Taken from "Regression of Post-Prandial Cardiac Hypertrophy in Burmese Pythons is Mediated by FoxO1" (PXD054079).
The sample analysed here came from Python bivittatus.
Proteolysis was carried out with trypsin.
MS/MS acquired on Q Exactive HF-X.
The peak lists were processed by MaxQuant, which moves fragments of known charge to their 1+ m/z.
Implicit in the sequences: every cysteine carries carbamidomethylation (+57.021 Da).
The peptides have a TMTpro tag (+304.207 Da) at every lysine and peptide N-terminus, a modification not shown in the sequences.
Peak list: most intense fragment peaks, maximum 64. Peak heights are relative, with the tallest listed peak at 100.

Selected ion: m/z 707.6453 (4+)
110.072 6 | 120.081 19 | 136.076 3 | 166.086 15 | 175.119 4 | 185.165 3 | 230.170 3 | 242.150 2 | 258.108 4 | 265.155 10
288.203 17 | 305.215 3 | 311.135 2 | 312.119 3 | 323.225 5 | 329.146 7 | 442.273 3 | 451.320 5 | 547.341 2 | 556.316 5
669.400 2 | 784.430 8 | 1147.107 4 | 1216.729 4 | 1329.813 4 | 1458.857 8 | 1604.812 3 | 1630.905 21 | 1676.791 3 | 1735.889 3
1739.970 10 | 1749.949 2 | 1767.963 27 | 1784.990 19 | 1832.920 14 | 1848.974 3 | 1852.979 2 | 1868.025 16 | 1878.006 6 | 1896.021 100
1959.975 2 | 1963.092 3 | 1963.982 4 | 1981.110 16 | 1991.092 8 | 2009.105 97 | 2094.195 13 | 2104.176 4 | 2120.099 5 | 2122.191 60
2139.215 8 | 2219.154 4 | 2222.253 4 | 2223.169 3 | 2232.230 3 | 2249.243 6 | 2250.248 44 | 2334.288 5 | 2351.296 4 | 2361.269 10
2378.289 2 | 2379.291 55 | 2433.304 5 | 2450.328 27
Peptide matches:
* HNIDKLEGDHQLIQEALVF, probability 99%
Elemental formula: C115[13C]14H205N29[15N]4O37 | Theoretical neutral mass: 2826.5525 Da | Precursor mass error: -0.2 ppm | Organism: Python bivittatus | Neutral mass: 2826.552 Da | Stretches of unproven order: G8-D9
Fragment matches:
110.072 6 (immonium H) | 120.081 19 (immonium F) | 136.076 3 (?) | 166.086 15 (y1) | 175.119 4 (?) | 185.165 3 (?) | 230.170 3 (?) | 242.150 2 (int(QL)) | 258.108 4 (int(QE)) | 265.155 10 (y2)
288.203 17 (?) | 305.215 3 (whole tag) | 311.135 2 (int(QEA-18)) | 312.119 3 (?) | 323.225 5 (?) | 329.146 7 (int(QEA)) | 442.273 3 (b1) | 451.320 5 (?) | 547.341 2 (?) | 556.316 5 (b2)
669.400 2 (b3) | 784.430 8 (b4) | 1147.107 4 (?) | 1216.729 4 (b5) | 1329.813 4 (b6) | 1458.857 8 (b7) | 1604.812 3 (?) | 1630.905 21 (b9) | 1676.791 3 (?) | 1735.889 3 (?)
1739.970 10 (a10) | 1749.949 2 (b10-18) | 1767.963 27 (b10) | 1784.990 19 (?) | 1832.920 14 (?) | 1848.974 3 (?) | 1852.979 2 (?) | 1868.025 16 (a11) | 1878.006 6 (b11-18) | 1896.021 100 (b11)
1959.975 2 (?) | 1963.092 3 (?) | 1963.982 4 (?) | 1981.110 16 (a12) | 1991.092 8 (b12-18) | 2009.105 97 (b12) | 2094.195 13 (a13) | 2104.176 4 (b13-18) | 2120.099 5 (?) | 2122.191 60 (b13)
2139.215 8 (?) | 2219.154 4 (?) | 2222.253 4 (a14) | 2223.169 3 (?) | 2232.230 3 (b14-18) | 2249.243 6 (?) | 2250.248 44 (b14) | 2334.288 5 (?) | 2351.296 4 (a15) | 2361.269 10 (b15-18)
2378.289 2 (?) | 2379.291 55 (b15) | 2433.304 5 (b16-17) | 2450.328 27 (b16)